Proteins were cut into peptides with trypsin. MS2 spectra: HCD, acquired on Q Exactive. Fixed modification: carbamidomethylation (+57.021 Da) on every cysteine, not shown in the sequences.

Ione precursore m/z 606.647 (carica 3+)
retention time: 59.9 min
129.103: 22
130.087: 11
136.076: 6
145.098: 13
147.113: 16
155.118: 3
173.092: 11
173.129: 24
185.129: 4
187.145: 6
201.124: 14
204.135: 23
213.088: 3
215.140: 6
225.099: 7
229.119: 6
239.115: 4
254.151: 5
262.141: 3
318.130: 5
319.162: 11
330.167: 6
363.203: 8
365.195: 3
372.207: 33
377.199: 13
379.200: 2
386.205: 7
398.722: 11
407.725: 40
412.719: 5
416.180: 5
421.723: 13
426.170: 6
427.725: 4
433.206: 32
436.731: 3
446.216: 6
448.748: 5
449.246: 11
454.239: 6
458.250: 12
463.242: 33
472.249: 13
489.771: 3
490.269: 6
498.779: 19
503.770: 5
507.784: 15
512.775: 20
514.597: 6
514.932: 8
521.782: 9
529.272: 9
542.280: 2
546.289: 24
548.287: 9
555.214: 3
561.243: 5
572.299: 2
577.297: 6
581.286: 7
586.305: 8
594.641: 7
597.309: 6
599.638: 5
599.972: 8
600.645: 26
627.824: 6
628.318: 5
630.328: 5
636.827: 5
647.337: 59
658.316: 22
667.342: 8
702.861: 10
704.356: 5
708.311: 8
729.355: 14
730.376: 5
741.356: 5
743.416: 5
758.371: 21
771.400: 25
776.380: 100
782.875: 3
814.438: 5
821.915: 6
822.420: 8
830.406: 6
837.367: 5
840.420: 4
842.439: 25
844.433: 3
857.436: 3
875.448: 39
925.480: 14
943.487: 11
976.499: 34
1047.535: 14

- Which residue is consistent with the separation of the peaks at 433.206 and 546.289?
  That is a gap of 113.083, so it matches leucine or isoleucine (L/I) (residue mass 113.084).

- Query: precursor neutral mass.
  The neutral mass is 1816.919 Da, from (m/z − 1.00728) × 3.

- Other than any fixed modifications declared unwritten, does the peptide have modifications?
  Yes. What should be reported: deamidation on N14.

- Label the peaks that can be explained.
  147.113 y_1 +K, 204.135 y_2 +G, 319.162 y_3 +N[Deamidated], 433.206 y_4 +N, 546.289 y_5 +I, 647.337 y_6 +T, 776.380 y_7 +E, 875.448 y_8 +V, 976.499 y_9 +T, 1047.535 y_10 +A, 529.272 b_4, 658.316 b_5 +E, 771.400 b_6 +I, 386.205 b_6(2+), 842.439 b_7 +A, 421.723 b_7(2+), 943.487 b_8 +T, 472.249 b_8(2+), 521.782 b_9(2+) +V, 586.305 b_10(2+) +E, 636.827 b_11(2+) +T, 129.103 y_1-H2O, 130.087 y_1-NH3, 416.180 y_4-NH3, 758.371 y_7-H2O, 857.436 y_8-H2O, 572.299 y_11-NH3(2+), 377.199 b_6-H2O(2+), 412.719 b_7-H2O(2+), 925.480 b_8-H2O, 463.242 b_8-H2O(2+), 512.775 b_9-H2O(2+), 577.297 b_10-H2O(2+), 627.824 b_11-H2O(2+), 628.318 b_11-NH3(2+), 600.645 precursor-H2O(3+), 145.098 int AT-CO, 173.092 int AT, 173.129 int TV-CO, 185.129 int IA, 187.145 int TI-CO, 201.124 int TV, 215.140 int TI, 229.119 int VE, 330.167 int TVE

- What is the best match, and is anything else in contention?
  - ERKDEIATVETINN[Deamidated]GK (0.98)

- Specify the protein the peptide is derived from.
  4-trimethylaminobutyraldehyde dehydrogenase (Aldh9a1, Q9JLJ2), residues 86 to 101.

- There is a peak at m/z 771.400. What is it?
  At m/z 771.400 the ion is b_6, which denotes the first 6 residues (ERKDEI), charge 1+.

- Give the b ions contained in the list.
  b4, b5, b6, b7, b8, b9, b10 and b11.

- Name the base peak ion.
  The peak at m/z 776.380 is assigned to y_7, which represents the last 7 residues (ETINNGK), charge 1+.